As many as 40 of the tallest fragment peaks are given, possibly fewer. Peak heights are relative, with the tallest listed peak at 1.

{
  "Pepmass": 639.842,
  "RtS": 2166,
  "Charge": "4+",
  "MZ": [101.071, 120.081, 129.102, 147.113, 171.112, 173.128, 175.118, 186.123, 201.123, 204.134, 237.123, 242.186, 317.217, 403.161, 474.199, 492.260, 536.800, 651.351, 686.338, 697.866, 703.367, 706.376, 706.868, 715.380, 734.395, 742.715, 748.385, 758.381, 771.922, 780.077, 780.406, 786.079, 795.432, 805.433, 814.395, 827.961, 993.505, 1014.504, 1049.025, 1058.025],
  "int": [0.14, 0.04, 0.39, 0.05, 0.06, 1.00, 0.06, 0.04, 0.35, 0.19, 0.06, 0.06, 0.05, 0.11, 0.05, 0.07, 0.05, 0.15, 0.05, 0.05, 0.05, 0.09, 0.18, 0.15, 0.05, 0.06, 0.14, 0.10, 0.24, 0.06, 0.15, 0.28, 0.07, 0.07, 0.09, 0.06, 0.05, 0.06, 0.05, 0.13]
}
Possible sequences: {"TVIKEGEEQLQTQHQ[Deamidated]KTFIGKI": "65%", "TVIKEGEEQLQTQ[Deamidated]HQKTFIGKI": "20%"}
The doubt is over which residue is modified.
Protein match: DNA-directed RNA polymerase II subunit RPB2 (POLR2B, P30876)
Location: 131-152
Neutral mass: 2555.339 Da
Annotation (top candidate): 317.217 y3; 536.800 y9^2+; 651.351 y11^2+; 715.380 y12^2+; 771.922 y13^2+; 993.505 y17^2+; 1058.025 y18^2+; 748.385 y19^3+; 786.079 y20^3+; 201.123 b2; 1014.504 b9; 242.186 y2-18; 706.376 y12-18^2+; 706.868 y12-17^2+; 1049.025 y18-18^2+; 173.128 a2; 171.112 IG internal; 186.123 GK internal; 101.071 imm(Q); 120.081 imm(F)

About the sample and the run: Species sampled: Homo sapiens. Tryptic digests of Jurkat lysates; K-GG peptide immunoprecipitation with crosslinked antibody; offline basic reversed-phase fractionation (8 fractions) for SILAC samples; LC-MS/MS on Q Exactive. Conditions of this sample: extract: K-GG peptide immunoprecipitation; dose: 10 mg protein input. The peptide ions were fragmented by HCD.